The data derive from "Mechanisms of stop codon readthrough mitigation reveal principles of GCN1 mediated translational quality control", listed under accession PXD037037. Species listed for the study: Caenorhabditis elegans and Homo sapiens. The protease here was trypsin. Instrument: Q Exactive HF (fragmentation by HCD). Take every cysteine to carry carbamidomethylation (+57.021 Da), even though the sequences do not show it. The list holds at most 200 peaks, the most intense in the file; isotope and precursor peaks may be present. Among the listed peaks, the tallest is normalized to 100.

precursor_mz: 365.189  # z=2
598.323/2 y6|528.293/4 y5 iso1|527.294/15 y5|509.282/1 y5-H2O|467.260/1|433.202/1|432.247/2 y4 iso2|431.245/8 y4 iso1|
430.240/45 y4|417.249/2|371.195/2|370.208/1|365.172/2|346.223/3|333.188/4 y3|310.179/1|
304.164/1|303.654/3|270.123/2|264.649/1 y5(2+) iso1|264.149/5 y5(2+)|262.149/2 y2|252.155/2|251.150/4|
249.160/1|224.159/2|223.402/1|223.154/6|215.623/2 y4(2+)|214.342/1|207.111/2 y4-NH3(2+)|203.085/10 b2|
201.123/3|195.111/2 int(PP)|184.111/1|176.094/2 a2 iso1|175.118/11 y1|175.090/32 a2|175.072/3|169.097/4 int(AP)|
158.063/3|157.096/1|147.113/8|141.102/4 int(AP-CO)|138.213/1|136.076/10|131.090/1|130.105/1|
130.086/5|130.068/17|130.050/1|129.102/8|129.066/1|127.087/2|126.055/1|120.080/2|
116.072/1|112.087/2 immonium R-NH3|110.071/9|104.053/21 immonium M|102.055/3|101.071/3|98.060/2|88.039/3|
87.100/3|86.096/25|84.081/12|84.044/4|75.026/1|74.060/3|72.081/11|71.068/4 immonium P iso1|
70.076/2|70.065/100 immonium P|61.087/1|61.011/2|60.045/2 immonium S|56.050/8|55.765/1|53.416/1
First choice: MAPPASR
Posterior probability: 99%
Molecular formula: C30H52N10O9S
Calculated mass: 728.3639 Da
Explained intensity: 58%
Precursor neutral mass: 728.363 Da